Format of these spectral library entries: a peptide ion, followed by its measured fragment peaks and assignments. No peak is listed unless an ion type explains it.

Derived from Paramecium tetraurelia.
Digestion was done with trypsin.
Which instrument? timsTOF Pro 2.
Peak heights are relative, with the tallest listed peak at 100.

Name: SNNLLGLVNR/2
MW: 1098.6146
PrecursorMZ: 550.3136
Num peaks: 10
86.097 100 immonium L/I
175.118 11 y1
202.082 38 b2
299.097 11 b3-NH3
316.125 34 b3
388.232 9 y3
558.337 80 y5
671.417 84 y6
784.506 10 y7
898.545 15 y8
P(correct): 99%